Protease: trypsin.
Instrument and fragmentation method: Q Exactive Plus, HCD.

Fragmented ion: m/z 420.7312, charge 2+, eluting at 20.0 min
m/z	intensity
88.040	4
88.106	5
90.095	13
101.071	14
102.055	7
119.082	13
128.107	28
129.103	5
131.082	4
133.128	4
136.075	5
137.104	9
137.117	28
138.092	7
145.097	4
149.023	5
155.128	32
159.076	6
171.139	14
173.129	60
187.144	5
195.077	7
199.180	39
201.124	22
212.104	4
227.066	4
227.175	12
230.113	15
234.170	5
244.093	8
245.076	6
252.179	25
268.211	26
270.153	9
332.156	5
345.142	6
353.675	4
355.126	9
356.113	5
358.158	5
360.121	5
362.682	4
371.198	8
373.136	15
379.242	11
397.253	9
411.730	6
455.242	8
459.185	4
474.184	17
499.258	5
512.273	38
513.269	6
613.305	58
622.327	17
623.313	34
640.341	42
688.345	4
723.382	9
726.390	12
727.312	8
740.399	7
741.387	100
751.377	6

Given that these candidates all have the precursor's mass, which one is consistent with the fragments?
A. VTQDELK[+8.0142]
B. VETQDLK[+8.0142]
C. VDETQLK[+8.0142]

Best fit: A

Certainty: 0.99
Peak annotations:
| m/z | ion |
|---|---|
| 155.128 | y1 |
| 268.211 | y2 |
| 397.253 | y3 |
| 640.341 | y5 |
| 741.387 | y6 |
| 371.198 | y6++ |
| 201.124 | b2 |
| 137.117 | y1-H2O |
| 379.242 | y3-H2O |
| 622.327 | y5-H2O |
| 623.313 | y5-NH3 |
| 723.382 | y6-H2O |
| 362.682 | y6-NH3++ |
| 173.129 | a2 |
| 411.730 | p-H2O++ |
| 212.104 | TQ-H2O internal |
| 227.066 | DE-H2O internal |
| 230.113 | TQ internal |
| 244.093 | QD internal |
| 245.076 | DE internal |
| 345.142 | TQD internal |
| 355.126 | QDE-H2O internal |
| 373.136 | QDE internal |
| 474.184 | TQDE internal |
| 88.040 | imm(D) |
| 101.071 | imm(Q) |
| 102.055 | imm(E) |